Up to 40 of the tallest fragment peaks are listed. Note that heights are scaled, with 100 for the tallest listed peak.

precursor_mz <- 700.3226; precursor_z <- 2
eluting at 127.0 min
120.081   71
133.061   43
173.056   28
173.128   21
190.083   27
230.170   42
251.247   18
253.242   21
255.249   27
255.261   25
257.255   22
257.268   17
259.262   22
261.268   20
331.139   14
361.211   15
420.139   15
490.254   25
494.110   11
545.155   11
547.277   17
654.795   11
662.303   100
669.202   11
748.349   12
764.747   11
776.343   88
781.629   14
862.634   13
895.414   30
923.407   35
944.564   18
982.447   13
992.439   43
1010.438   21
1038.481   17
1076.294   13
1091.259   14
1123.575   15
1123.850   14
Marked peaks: 662.303 [b4], 776.343 [b5], 120.081 [imm. F], 133.061 [y1], 992.439 [b7-H2O], 230.170 [cleaved tag], 923.407 [b6], 895.414 [a6], 173.056 [y2-NH3], 190.083 [y2], 490.254 [b2], 1010.438 [b7], 547.277 [b3], 361.211 [b1], 982.447 [a7], 748.349 [a5]
Best hit: (tmt)-MEGDNFSLSGN
Reliability: 99%
Other candidates: none in contention
Modified residues: a TMT 6/10/11-plex tag on the N-terminus; Calculated monoisotopic mass: 1398.6288 Da; Precursor error: +1.3 ppm; Backbone bonds with an ion: 9 of 10; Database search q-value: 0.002; Observed mass: 1398.631 Da; Specificity: one end was not made by the enzyme; Residues the ladder does not order: L8-S9

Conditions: Derived from Mytilus galloprovincialis. Sample details: material: oocytes; multiplexed conditions: seawater control, DMSO 1.5 M, ethylene glycol 1.5 M, each cryoprotectant with flash freezing or monitored slow freezing; fraction: 2. Peptides were produced with trypsin as the protease. Instrument: LTQ Orbitrap Elite.